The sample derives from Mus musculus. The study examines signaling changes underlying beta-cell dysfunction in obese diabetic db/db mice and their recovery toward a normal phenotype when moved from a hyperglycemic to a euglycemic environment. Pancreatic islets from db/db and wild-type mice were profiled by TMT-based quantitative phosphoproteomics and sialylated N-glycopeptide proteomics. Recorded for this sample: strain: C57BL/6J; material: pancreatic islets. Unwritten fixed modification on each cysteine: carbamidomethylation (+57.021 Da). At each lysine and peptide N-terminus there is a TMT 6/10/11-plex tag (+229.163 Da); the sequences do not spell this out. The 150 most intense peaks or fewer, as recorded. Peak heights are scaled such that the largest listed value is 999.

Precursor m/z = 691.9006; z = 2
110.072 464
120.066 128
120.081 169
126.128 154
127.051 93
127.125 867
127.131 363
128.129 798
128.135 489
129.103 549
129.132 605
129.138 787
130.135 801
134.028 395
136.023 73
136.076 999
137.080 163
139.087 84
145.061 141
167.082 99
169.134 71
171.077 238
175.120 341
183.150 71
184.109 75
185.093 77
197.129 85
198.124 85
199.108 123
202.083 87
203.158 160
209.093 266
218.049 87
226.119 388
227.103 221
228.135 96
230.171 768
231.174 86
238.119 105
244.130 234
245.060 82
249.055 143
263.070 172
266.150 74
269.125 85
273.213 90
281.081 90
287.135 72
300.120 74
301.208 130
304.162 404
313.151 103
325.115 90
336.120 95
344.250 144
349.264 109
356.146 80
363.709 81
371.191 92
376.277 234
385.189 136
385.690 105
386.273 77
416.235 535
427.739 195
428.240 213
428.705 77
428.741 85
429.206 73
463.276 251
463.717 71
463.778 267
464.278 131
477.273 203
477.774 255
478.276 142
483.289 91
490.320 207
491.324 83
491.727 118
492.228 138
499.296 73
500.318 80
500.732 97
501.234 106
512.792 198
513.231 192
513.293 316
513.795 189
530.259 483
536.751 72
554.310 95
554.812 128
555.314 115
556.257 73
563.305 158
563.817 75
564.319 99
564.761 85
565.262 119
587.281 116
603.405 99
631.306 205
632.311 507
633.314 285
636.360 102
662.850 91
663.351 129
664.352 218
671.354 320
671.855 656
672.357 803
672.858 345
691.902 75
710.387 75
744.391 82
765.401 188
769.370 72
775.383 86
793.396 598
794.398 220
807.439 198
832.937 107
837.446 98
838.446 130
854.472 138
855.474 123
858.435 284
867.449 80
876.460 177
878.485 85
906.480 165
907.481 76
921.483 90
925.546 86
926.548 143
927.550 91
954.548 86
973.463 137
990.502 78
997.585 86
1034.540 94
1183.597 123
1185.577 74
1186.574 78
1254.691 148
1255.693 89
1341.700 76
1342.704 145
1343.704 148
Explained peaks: none made
Candidate peptides: unidentified
Measured neutral mass: 1381.787 Da